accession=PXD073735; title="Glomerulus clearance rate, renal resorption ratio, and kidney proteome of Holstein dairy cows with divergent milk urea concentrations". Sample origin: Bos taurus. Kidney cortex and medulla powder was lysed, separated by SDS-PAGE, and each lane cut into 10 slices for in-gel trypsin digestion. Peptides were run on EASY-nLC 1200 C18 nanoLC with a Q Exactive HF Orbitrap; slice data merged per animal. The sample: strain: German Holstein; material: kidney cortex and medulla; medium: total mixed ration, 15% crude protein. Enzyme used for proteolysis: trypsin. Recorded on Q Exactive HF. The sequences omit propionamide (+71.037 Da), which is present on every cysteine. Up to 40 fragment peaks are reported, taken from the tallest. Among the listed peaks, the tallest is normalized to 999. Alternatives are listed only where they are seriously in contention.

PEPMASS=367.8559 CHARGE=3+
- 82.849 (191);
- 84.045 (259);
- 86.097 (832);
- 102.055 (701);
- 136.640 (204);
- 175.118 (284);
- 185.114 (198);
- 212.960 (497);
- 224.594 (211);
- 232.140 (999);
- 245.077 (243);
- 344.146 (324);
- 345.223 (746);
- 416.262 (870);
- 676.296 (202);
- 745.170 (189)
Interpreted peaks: 84.045 is imm(E-H2O), 86.097 is imm(L/I), 102.055 is imm(E), 175.118 is y1, 232.140 is y2, 245.077 is internal DE, 344.146 is b3, 345.223 is y3, 416.262 is y4
Call: VDEVGGEALGR [99%]
Precursor error: -0.3 ppm
Share of listed intensity explained: 76%
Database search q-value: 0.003
Measured neutral mass: 1100.546 Da